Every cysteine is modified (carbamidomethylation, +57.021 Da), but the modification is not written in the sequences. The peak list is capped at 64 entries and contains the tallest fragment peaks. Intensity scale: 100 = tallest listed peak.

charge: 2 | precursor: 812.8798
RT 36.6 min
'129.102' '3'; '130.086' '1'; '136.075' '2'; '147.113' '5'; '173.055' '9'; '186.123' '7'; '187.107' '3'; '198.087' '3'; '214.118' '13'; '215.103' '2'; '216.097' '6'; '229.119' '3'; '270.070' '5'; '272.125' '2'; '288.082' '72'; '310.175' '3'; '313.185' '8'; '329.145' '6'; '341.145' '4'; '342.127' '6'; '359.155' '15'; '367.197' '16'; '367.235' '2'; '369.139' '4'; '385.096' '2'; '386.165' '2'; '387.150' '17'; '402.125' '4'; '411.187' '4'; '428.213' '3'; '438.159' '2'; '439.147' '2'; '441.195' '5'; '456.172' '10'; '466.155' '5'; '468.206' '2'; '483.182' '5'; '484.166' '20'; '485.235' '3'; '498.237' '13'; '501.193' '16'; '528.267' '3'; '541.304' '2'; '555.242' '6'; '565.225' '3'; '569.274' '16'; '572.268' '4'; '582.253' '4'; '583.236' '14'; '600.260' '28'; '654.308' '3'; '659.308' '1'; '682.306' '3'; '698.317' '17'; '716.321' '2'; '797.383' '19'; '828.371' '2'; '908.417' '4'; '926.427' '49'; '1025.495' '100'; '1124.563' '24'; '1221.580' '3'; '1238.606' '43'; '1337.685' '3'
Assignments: 147.113 -> y1, 310.175 -> y2, 367.197 -> y3, 498.237 -> y4, 569.274 -> y5, 698.317 -> y6, 797.383 -> y7, 926.427 -> y8, 1025.495 -> y9, 1124.563 -> y10, 1238.606 -> y11, 1337.685 -> y12, 173.055 -> b2, 288.082 -> b3, 387.150 -> b4, 501.193 -> b5, 600.260 -> b6, 828.371 -> b8, 129.102 -> y1-H2O, 130.086 -> y1-NH3, 908.417 -> y8-H2O, 1221.580 -> y11-NH3, 270.070 -> b3-H2O, 369.139 -> b4-H2O, 483.182 -> b5-H2O, 484.166 -> b5-NH3, 582.253 -> b6-H2O, 583.236 -> b6-NH3, 682.306 -> b7-NH3, 359.155 -> a4, 572.268 -> a6, 186.123 -> internal VN-CO, 187.107 -> internal DV-CO, 214.118 -> internal VN, 215.103 -> internal DV, 229.119 -> internal VE, 272.125 -> internal GDV, 313.185 -> internal VNV, 329.145 -> internal DVN, 386.165 -> internal GDVN, 428.213 -> internal DVNV, 136.075 -> immonium Y
Peptide candidates:
* DGDVNVVEVEAMGYK (0.99)
Mods: none
Chemical formula: C69H109N17O26S
Monoisotopic mass: 1623.7450 Da
Mass error: +0.0 ppm
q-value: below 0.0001
Taxon: Nezara viridula
Observed mass: 1623.745 Da
Order taken from the database: D1-G2

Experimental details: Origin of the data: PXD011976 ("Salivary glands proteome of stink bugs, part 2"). Sample: Nezara viridula. Sample conditions: material: salivary glands; sex and stage: mature female; extract: soluble protein extract, trypsin digest. Enzyme used for proteolysis: trypsin. Instrument for these spectra: Q Exactive Plus.